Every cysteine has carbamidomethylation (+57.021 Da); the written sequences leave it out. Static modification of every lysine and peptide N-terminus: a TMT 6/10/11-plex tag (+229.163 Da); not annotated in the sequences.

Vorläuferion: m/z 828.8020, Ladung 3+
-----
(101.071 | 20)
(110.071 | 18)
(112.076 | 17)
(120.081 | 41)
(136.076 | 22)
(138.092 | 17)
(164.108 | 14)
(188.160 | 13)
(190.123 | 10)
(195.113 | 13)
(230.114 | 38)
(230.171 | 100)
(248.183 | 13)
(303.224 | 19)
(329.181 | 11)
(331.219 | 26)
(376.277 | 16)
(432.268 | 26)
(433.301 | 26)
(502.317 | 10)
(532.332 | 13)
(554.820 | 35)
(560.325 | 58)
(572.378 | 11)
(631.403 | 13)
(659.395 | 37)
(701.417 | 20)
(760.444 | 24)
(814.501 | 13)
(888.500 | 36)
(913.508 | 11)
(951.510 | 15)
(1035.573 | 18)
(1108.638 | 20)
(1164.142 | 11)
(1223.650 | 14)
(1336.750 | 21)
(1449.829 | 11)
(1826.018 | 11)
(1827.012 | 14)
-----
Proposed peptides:
- TTQVTQFILDNYIERGK - 99%
Modifications: only the fixed ones; Error: +2.1 ppm; Share of listed intensity explained: 81%; Taxon: Mus musculus; Residues the ladder does not order: L9-D10, N11-R15
Assignments: whole tag (230.171), b3+ (560.325), immonium F (120.081), int TQ (230.114), b4+ (659.395), b6+ (888.500), y7++ (554.820), b2+ (432.268), b1+ (331.219), y2+ (433.301), b5+ (760.444), immonium Y (136.076), y9+ (1336.750), immonium Q (101.071), y4-NH3+ (701.417), y7+ (1108.638), a1+ (303.224), b7+ (1035.573), y1+ (376.277), y13+ 13C (1827.012), y5-NH3+ (814.501), a3+ (532.332), a4+ (631.403), y10+ (1449.829), int TQV (329.181), y3-NH3+ (572.378), y13++ (913.508), y13+ (1826.018)

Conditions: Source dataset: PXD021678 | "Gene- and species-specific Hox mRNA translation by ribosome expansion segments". The biological material was derived from Mus musculus. Sample details: strain: C3H/10T1/2; material: cell lysate; extract: 4xS1m aptamer RNA pulldown, RNase A eluate. The peptides come from proteins digested with trypsin. The mass spectrometer used was LTQ Orbitrap Elite, with HCD as the fragmentation method.